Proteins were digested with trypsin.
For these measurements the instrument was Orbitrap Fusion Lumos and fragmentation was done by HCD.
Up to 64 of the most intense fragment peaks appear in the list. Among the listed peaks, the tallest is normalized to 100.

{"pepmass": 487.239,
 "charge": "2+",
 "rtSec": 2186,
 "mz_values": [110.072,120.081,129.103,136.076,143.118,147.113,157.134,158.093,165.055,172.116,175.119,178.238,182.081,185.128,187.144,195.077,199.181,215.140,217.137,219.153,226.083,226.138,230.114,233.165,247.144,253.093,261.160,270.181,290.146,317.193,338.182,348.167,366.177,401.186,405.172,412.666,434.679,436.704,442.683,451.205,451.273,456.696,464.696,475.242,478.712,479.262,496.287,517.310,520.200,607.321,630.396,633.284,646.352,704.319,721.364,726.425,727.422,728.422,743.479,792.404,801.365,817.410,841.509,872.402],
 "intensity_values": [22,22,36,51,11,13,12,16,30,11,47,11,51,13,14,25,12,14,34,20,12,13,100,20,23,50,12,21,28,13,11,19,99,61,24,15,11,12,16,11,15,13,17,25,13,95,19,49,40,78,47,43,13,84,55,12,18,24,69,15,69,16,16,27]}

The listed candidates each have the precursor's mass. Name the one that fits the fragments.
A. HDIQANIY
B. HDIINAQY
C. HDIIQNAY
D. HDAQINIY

The peptide is HDIIQNAY (C).

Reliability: 99%
Annotation:
| m/z | ion |
|---|---|
| 366.18 | b3 |
| 479.26 | b4 |
| 607.32 | b5 |
| 721.36 | b6 |
| 182.08 | y1 |
| 136.08 | Imm-Y |
| 253.09 | b2 |
| 110.07 | Imm-H |
| 348.17 | b3-H2O |
| 792.40 | b7 |
| 338.18 | a3 |